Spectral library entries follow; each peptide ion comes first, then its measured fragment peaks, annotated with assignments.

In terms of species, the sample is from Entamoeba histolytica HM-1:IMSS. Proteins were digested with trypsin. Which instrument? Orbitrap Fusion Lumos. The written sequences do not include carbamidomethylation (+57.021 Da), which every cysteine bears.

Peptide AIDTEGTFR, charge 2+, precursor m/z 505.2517
110.071 [86] 114.102 [15] 116.071 [21]
120.081 [113](Imm-F) 129.066 [21] 129.102 [182]
129.108 [18] 130.086 [61] 133.043 [19]
136.076 [122] 143.118 [26] 147.113 [112]
149.045 [233] 149.052 [15] 150.044 [29]
151.042 [49] 153.066 [17] 156.077 [20]
157.133 [1000](a2) 158.093 [34](y1-NH3) 166.061 [25]
167.055 [254] 168.055 [33] 169.052 [73]
171.076 [14] 171.149 [39] 173.092 [17]
173.129 [21] 175.119 [173](y1) 181.061 [51]
185.092 [18] 185.128 [203](b2) 185.138 [17]
187.144 [106] 189.087 [38](int(DT-CO)) 199.071 [25](int(DT-H2O))
199.145 [19] 200.140 [17] 201.124 [20](int(ID-CO))
203.102 [18](int(TE-CO)) 213.087 [23](int(TE-H2O)) 215.139 [24]
217.082 [42](int(DT)) 221.084 [28] 223.081 [18]
223.155 [16] 229.119 [43](int(ID)) 231.098 [18](int(TE))
235.119 [49] 239.095 [43] 241.094 [15]
244.166 [22] 244.213 [146] 245.130 [17]
249.160 [15] 258.145 [25] 263.139 [27]
277.155 [17] 281.051 [64] 283.047 [78]
296.107 [16] 299.061 [288] 300.155 [57](b3)
300.203 [93] 301.059 [344] 305.161 [23](y2-NH3)
322.188 [23](y2) 343.014 [16] 344.976 [63]
346.974 [124] 359.028 [39] 361.026 [96]
390.179 [14] 400.983 [49] 401.203 [20](b4)
404.187 [19](y7-H2O^2) 415.035 [54] 417.034 [247]
418.995 [145] 463.228 [25](y4-NH3) 471.244 [23]
477.243 [16] 480.257 [236](y4) 483.782 [24]
496.286 [15] 519.771 [41] 591.291 [25](y5-H2O)
604.310 [14] 609.298 [126](y5) 691.337 [69]
710.345 [325](y6) 714.380 [22] 795.380 [45]
804.418 [42] 807.362 [109](y7-H2O) 813.443 [28]
825.372 [869](y7) 847.433 [24] 862.480 [14]
941.481 [16]
Chance of being right: 99%

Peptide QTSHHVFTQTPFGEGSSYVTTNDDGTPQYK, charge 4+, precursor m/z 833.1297
230.113 [69](b2) 231.098 [111] 235.144 [50]
244.093 [57](int(GEG)) 244.213 [215] 245.128 [86](int(PF))
268.147 [71](y4^2) 289.097 [60] 300.203 [85]
302.151 [56](int(PFG)) 310.176 [257](y2) 389.182 [106](int(PQY))
431.193 [147](int(PFGE)) 452.213 [53] 488.211 [65](int(PFGEG))
524.751 [76](b9-H2O^2) 525.249 [79](b9-NH3^2) 533.757 [90](b9^2)
535.288 [1000](y4) 566.271 [90] 566.766 [92]
574.241 [79](b5-NH3) 575.282 [161] 575.774 [138]
584.281 [191](b10^2) 589.263 [54] 591.266 [60](b5)
602.274 [58] 610.800 [90] 636.337 [73](y5)
644.271 [86] 662.280 [49] 672.322 [54](b6-H2O)
673.306 [87](b6-NH3) 689.833 [67] 690.333 [158](b6)
693.356 [303](y6) 706.339 [83](b12^2) 706.844 [87](b12^2 M+1)
734.852 [101](b13^2) 740.360 [92] 790.374 [85](y7-H2O)
790.865 [73](b14-NH3^2) 791.361 [80](y7-NH3) 796.379 [56]
799.371 [165](b14^2) 801.382 [67] 804.398 [69]
807.333 [61] 808.385 [240](y7) 816.386 [98]
818.881 [49](b15-H2O^2) 819.380 [90](b15-H2O^2 M+1) 820.376 [124](b7-NH3)
825.342 [55] 827.884 [107](b15^2) 837.400 [124](b7)
853.885 [70] 859.908 [63] 860.407 [73]
862.393 [109](b16-H2O^2) 871.412 [110] 887.902 [52]
888.394 [150] 896.905 [207] 903.421 [51]
905.911 [261](b17-H2O^2) 914.917 [93](b17^2) 920.429 [75](b8-H2O)
923.410 [280](y8) 938.446 [91](b8) 948.430 [100]
973.455 [53] 973.943 [62] 978.441 [55]
987.444 [119](b18-H2O^2) 996.445 [96](b18^2) 1007.453 [58](b28^3)
1020.427 [98](y9-NH3) 1037.454 [404](y9) 1046.486 [80]
1049.480 [88](b9-NH3) 1066.505 [136](b9) 1120.498 [52](y10-H2O)
1121.475 [90](y10-NH3) 1123.531 [50] 1132.518 [132]
1138.500 [254](y10) 1149.539 [140](b10-H2O) 1150.537 [200](b10-NH3)
1167.552 [204](b10) 1203.530 [92] 1220.589 [112]
1221.574 [93] 1222.528 [116](y11-NH3) 1239.547 [398](y11)
1319.659 [115] 1338.614 [124](y12) 1394.660 [49](b12-NH3)
1432.734 [77]
Chance of being right: 99%